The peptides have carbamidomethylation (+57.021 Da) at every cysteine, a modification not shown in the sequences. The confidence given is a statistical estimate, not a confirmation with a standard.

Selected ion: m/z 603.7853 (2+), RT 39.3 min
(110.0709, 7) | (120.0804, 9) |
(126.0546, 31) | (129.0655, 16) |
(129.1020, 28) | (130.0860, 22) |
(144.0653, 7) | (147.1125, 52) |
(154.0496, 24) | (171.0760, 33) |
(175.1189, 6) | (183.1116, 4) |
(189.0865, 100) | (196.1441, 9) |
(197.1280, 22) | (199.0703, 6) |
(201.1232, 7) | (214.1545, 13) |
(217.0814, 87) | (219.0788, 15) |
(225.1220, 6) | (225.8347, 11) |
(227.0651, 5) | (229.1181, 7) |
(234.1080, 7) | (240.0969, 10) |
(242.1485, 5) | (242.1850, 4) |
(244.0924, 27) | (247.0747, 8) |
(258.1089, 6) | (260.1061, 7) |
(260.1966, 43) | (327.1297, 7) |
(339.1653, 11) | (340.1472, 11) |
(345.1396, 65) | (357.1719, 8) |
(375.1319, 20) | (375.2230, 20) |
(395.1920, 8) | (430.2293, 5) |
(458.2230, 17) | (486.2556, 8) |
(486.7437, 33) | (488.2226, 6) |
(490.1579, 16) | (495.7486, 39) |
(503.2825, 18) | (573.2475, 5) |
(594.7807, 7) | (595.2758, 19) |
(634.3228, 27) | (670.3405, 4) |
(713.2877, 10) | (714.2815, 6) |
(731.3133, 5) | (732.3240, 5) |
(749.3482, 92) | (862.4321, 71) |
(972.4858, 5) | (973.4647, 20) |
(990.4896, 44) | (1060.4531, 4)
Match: SEQIDMQDIK
Reliability: secure
Formula: C49H83N13O20S
Error: -3.1 ppm
Backbone bonds with an ion: 8 of 9
Neutral mass: 1205.556 Da
Order not shown by the fragments: S1-E2
Fragment assignments: 147.1125: y1+, 260.1966: y2+, 375.2230: y3+, 503.2825: y4+, 634.3228: y5+, 749.3482: y6+, 862.4321: y7+, 990.4896: y8+, 495.7486: y8++, 217.0814: b2+, 345.1396: b3+, 458.2230: b4+, 573.2475: b5+, 1060.4531: b9+, 129.1020: y1-H2O+, 130.0860: y1-NH3+, 242.1850: y2-H2O+, 486.2556: y4-NH3+, 732.3240: y6-NH3+, 972.4858: y8-H2O+, 973.4647: y8-NH3+, 486.7437: y8-H2O++, 199.0703: b2-H2O+, 327.1297: b3-H2O+, 189.0865: a2+, 430.2293: a4+, 594.7807: parent-H2O++, 595.2758: parent-NH3++, 201.1232: ID-CO internal, 214.1545: QI-CO internal, 219.0788: DM-CO internal, 229.1181: ID internal, 240.0969: EQ-H2O internal, 242.1485: QI internal, 244.0924: QD internal, 247.0747: DM internal, 258.1089: EQ internal, 260.1061: MQ internal, 375.1319: DMQ internal, 490.1579: DMQD internal

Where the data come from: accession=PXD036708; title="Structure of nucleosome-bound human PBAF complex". The sample comes from Homo sapiens. Digestion: trypsin. The instrument in this experiment was Q Exactive; ions were fragmented by HCD.